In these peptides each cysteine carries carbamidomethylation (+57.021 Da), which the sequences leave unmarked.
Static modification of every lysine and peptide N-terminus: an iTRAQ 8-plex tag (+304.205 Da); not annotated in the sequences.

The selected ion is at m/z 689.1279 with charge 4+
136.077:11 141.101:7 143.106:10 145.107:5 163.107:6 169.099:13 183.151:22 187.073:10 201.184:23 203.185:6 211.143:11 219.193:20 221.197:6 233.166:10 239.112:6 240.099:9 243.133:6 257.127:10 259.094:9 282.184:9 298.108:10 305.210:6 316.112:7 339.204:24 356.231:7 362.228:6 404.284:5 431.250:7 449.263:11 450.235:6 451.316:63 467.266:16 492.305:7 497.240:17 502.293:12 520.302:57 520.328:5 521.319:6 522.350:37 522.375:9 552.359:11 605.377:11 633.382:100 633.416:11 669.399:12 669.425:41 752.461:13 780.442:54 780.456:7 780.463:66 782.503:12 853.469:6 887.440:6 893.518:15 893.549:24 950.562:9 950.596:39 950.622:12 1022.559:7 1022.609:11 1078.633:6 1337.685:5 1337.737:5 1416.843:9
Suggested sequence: GSALFIEGEEPIQQPAIFAK
Confidence: 99%
Modifications: only the fixed ones | Elemental formula: C113[13C]14H201N29[15N]2O36 | Calculated mass: 2752.5261 Da | Explained intensity: 50% | Cleavages seen: 12 of 19 | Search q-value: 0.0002 | Observed mass: 2752.482 Da | Residues the ladder does not order: E7-E10, P11-Q14, P15-A16
Labelled peaks: 451.32 y1, 522.35 y2, 669.43 y3, 782.50 y4, 950.60 y6, 1416.84 y10, 362.23 b1, 449.26 b2, 520.30 b3, 633.38 b4, 780.46 b5, 893.55 b6, 1337.69 b10, 431.25 b2-H2O, 502.29 b3-H2O, 492.31 a3, 752.46 a5, 211.14 internal PI, 243.13 internal IE, 259.09 internal EE, 316.11 internal EGE, 339.20 internal PIQ, 305.21 tag ion

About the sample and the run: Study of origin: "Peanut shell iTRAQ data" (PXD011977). The sample comes from Arachis hypogaea. Cleavage enzyme: trypsin. MS instrument: TripleTOF 5600.